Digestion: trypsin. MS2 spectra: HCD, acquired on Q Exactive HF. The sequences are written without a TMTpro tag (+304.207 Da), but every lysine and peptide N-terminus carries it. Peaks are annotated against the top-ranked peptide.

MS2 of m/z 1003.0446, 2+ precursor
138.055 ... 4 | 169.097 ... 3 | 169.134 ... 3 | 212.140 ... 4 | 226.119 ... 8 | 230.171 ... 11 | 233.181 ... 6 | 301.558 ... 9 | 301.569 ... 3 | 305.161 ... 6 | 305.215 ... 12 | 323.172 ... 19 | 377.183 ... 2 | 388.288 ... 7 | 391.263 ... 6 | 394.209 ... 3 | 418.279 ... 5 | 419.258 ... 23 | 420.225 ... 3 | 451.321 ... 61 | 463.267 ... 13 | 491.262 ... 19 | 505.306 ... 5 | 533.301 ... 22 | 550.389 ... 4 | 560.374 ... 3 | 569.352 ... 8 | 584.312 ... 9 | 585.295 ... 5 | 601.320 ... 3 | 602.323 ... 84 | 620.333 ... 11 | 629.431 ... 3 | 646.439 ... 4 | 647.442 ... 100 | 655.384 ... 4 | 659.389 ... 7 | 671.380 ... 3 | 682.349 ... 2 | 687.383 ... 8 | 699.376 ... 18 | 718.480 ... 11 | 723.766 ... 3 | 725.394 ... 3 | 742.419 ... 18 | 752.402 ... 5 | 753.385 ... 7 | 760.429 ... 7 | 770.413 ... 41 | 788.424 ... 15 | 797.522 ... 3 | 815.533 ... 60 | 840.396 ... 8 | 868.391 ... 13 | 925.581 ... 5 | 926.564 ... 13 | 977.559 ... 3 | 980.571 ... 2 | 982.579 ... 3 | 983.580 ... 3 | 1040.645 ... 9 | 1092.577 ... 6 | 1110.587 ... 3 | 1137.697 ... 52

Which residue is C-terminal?
Lysine, K.

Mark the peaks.
m/z 451.321: y1 +K
m/z 550.389: y2 +V
m/z 647.442: y3 +P
m/z 718.480: y4 +A
m/z 815.533: y5 +P
m/z 1040.645: y7 +PQ
m/z 1137.697: y8 +P
m/z 569.352: y8²⁺
m/z 419.258: b1 +N
m/z 533.301: b2 +N
m/z 868.391: b5 +S[Phospho]PA
m/z 629.431: y3-H2O
m/z 926.564: y6-NH3
m/z 602.323: b3-H3PO4
m/z 699.376: b4-H3PO4
m/z 770.413: b5-H3PO4
m/z 1092.577: b8-H3PO4
m/z 391.263: a1
m/z 505.306: a2
m/z 840.396: a5
m/z 169.097: int PA
m/z 226.119: int PQ
m/z 323.172: int PPQ
m/z 394.209: int APPQ
m/z 420.225: int PPQP
m/z 491.262: int PAPPQ
m/z 305.215: tag ion

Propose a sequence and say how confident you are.
NNS[Phospho]PAPPQPAPVK (confidence 99%)

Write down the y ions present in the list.
y1, y2, y3, y4, y5, y7 and y8.

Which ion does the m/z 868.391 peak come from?
m/z 868.391 corresponds to b5, i.e. the first 5 residues (NNSPA), charge 1+.